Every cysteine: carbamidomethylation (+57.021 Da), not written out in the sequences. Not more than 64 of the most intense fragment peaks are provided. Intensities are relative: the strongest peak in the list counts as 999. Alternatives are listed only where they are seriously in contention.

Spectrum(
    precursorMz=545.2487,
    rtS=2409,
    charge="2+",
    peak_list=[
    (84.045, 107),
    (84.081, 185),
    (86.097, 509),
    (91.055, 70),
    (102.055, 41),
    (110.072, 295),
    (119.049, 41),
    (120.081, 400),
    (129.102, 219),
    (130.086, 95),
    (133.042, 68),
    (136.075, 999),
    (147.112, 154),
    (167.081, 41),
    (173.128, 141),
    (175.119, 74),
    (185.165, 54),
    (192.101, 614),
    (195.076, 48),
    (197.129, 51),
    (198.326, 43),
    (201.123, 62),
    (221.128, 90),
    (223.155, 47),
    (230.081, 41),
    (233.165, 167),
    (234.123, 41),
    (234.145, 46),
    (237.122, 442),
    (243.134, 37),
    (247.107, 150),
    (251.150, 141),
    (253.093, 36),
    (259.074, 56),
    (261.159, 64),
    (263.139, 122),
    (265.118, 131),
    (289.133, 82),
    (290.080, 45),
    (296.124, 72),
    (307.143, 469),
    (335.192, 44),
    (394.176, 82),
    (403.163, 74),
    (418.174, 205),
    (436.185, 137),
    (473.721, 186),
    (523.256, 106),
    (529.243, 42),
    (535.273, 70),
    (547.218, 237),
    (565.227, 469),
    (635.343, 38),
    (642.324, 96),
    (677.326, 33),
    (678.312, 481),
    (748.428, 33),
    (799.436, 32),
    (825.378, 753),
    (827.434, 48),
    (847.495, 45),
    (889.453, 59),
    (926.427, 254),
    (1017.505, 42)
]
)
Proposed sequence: YTFIEECK
Assignment confidence: 99%
PTMs: only the fixed ones
Formula: C49H72N10O16S
Precursor mass error: -1.8 ppm
Explained intensity: 69%
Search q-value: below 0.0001
Source protein: Putative chaperonin containing t-complex protein 1, zeta subunit, tcpz (G4V5L4)
Species: Schistosoma mansoni
Observed mass: 1088.483 Da
Order taken from the database: none
Peak labels: imm E-H2O = 84.05; imm K-NH3 = 84.08; imm L/I = 86.10; imm E = 102.06; imm F = 120.08; y1-H2O = 129.10; y1-NH3 = 130.09; imm C(cam) = 133.04; imm Y = 136.08; y1 = 147.11; internal FI-CO = 233.17; a2 = 237.12; internal IE = 243.13; b2-H2O = 247.11; internal FI = 261.16; b2 = 265.12; y2-H2O = 289.13; internal EC = 290.08; y2 = 307.14; b3-H2O = 394.18; y3-H2O = 418.17; y3 = 436.19; y4-H2O = 547.22; y4 = 565.23; y5 = 678.31; y6 = 825.38; y7 = 926.43

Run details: Sample from Schistosoma mansoni. Sample conditions: material: esophageal fragment of adult worm; time: adult, 45 days after mouse infection. enzyme=trypsin. Mass spectrometer used: Q Exactive HF.